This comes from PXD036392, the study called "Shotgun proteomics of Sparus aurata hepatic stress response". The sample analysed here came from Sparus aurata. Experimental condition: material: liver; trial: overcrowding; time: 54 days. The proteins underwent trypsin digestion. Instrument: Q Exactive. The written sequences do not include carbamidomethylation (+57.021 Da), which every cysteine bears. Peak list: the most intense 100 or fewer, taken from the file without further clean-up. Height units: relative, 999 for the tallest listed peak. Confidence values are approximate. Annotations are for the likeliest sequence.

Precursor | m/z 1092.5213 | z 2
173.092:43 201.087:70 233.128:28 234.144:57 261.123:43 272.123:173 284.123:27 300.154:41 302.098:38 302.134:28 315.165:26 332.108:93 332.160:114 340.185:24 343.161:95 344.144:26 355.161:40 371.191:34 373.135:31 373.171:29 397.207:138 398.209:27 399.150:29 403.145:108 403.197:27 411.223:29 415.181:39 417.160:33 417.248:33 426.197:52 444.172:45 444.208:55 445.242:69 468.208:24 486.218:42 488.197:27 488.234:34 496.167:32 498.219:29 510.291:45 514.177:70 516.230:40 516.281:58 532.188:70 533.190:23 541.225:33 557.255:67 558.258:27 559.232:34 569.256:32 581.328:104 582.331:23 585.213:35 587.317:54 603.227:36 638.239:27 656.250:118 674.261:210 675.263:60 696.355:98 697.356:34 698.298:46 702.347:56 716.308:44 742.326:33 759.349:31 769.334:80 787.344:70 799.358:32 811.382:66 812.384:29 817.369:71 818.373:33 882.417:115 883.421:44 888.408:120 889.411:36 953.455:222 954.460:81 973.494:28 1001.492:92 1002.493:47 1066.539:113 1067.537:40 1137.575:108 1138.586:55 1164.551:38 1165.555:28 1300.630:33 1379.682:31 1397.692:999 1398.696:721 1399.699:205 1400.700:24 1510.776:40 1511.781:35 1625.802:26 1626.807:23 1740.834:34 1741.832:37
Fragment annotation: y(2) at 234.144, y(3) at 397.207, y(4) at 510.291, y(5) at 581.328, y(6) at 696.355, y(7) at 811.382, y(8) at 882.417, y(9) at 953.455, y(10) at 1066.539, y(11) at 1137.575, y(12) at 1300.630, y(13) at 1397.692, y(14) at 1510.776, y(15) at 1625.802, y(16) at 1740.834, b(3) at 272.123, b(4) at 343.161, b(5) at 444.208, b(6) at 559.232, b(7) at 674.261, b(8) at 787.344, y(13)-H2O at 1379.682, b(5)-H2O at 426.197, b(6)-H2O at 541.225, b(7)-H2O at 656.250, b(8)-H2O at 769.334, a(4) at 315.165, a(8) at 759.349, int(AT) at 173.092, int(AE) at 201.087, int(PY-CO) at 233.128, int(PY) at 261.123, int(EAT-H2O) at 284.123, int(DAI) at 300.154, int(ADD) at 302.098, int(EAT) at 302.134, int(TDD) at 332.108, int(PYA) at 332.160, int(DDI) at 344.144, int(IAAD) at 371.191, int(AADD) at 373.135, int(AEAT) at 373.171, int(ATDD) at 403.145, int(DDAI) at 415.181, int(EATD) at 417.160, int(IPYA) at 445.242, int(PYAIA) at 516.281, int(PYAIAA) at 587.317, y(3) isotope at 398.209, y(5) isotope at 582.331, b(7) isotope at 675.263, y(6) isotope at 697.356, y(7) isotope at 812.384, y(8) isotope at 883.421, y(9) isotope at 954.460, y(10) isotope at 1067.537, y(11) isotope at 1138.586, y(13) isotope at 1398.696, y(13) 2nd isotope at 1399.699, y(13) 3rd isotope at 1400.700, y(14) isotope at 1511.781, y(15) isotope at 1626.807, y(16) isotope at 1741.832
Proposed peptide: AAEATDDIPYAIAADDAIYSK - 0.99
Formula: C96H146N22O36; Monoisotopic mass: 2183.0270 Da; Bonds covered: 17 of 20; From protein: Protein disulfide-isomerase (P4HB, A0A671TNP4); Location: 173-193; Protein's organism: Sparus aurata; Measured neutral mass: 2183.028 Da